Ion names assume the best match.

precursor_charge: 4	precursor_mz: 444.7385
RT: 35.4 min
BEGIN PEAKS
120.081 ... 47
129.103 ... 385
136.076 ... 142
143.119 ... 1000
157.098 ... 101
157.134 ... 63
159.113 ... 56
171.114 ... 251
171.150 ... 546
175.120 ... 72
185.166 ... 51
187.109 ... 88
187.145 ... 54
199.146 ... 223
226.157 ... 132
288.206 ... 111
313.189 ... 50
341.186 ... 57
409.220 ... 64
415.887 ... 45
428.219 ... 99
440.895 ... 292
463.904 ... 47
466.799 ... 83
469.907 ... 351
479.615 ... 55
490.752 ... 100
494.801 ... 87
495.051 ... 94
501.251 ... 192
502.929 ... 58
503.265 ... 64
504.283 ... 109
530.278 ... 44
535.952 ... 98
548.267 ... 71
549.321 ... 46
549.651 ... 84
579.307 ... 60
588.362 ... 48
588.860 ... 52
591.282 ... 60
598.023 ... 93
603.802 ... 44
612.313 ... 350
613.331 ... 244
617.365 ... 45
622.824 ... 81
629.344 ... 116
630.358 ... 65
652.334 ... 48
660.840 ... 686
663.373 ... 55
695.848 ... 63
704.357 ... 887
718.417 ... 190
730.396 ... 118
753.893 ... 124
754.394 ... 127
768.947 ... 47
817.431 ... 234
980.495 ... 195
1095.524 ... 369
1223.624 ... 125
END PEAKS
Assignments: {"y3": 501.251, "y4": 629.344, "y5": 730.396, "y6": 817.431, "y6²⁺": 409.220, "y7": 980.495, "y7²⁺": 490.752, "y8": 1095.524, "y8²⁺": 548.267, "y9": 1223.624, "y9²⁺": 612.313, "y10²⁺": 660.840, "y10³⁺": 440.895, "y11²⁺": 704.357, "y11³⁺": 469.907, "y12²⁺": 753.893, "y12³⁺": 502.929, "y13³⁺": 535.952, "b2": 171.114, "y9-NH3²⁺": 603.802, "y10-NH3²⁺": 652.334, "y11-NH3²⁺": 695.848, "a2": 143.119, "internal VS-CO": 159.113, "internal VV-CO": 171.150, "internal VS": 187.109, "internal VV": 199.146, "internal PK": 226.157, "internal SPK": 313.189, "internal PKD": 341.186, "internal SPKD": 428.219, "internal TKYR": 549.321, "internal PKDYS": 591.282, "immonium Y": 136.076, "y12³⁺ iso1": 503.265, "y12²⁺ iso1": 754.394}
Putative peptide: GLVVSPKDYSTKYRY
Confidence: firm, 99%
Formula: C82H126N20O24 | Precursor mass error: -0.3 ppm | Bond coverage: 11 of 14 | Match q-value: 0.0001 | Residues the ladder does not order: G1-L2, Y13-Y15

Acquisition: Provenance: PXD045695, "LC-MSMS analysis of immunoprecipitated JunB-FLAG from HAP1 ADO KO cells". The sample was obtained from Homo sapiens. Conditions of this sample: strain: HAP1; material: cells; genotype: ADO knockout, transfected with JUNB-FLAG plasmid; health: chronic myelogenous leukemia derived cell line; treatment: non-targeting control siRNA; dose: 25 nM siRNA; medium: IMDM; extract: JUNB-FLAG immunoprecipitation (Flag-Trap), Arg-C digest. Which instrument and fragmentation? Orbitrap Eclipse and HCD.